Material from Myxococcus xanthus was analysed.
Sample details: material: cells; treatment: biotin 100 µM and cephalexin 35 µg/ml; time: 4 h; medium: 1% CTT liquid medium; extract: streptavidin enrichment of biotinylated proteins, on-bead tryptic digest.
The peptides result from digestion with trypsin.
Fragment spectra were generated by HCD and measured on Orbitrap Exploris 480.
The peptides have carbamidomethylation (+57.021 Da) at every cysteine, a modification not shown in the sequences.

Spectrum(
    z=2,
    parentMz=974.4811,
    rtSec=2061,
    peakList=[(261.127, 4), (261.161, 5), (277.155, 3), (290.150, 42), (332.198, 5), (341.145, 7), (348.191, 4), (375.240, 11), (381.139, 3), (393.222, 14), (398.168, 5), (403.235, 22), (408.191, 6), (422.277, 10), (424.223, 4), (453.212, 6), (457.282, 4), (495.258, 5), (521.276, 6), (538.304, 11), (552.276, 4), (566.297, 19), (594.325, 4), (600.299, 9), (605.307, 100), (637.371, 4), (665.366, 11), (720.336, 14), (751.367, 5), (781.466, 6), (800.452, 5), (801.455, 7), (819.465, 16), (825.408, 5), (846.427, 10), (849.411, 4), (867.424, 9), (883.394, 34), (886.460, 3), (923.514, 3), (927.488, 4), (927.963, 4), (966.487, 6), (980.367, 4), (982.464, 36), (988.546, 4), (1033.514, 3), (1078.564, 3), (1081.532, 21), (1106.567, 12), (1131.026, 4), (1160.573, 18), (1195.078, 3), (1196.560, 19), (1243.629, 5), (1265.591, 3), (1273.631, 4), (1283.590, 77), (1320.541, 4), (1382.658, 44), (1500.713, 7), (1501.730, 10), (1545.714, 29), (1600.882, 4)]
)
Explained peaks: 393.222 y3, 605.307 y5, 720.336 y6, 883.394 y7, 982.464 y8, 1081.532 y9, 1196.560 y10, 1283.590 y11, 1382.658 y12, 1545.714 y13, 290.150 b3, 403.235 b4, 566.297 b5, 665.366 b6, 867.424 b8, 966.487 b9, 1265.591 y11-H2O, 849.411 b8-H2O, 375.240 a4, 538.304 a5, 637.371 a6, 261.161 internal FL, 277.155 internal LY, 332.198 internal AFL, 424.223 internal FLY, 495.258 internal AFLY
Top hit: AAFLYVSDVVYDPDFAR
Chance of being right: 0.99
Precursor mass error: +3.2 ppm
Share of listed intensity explained: 71%
Bonds covered: 11 of 16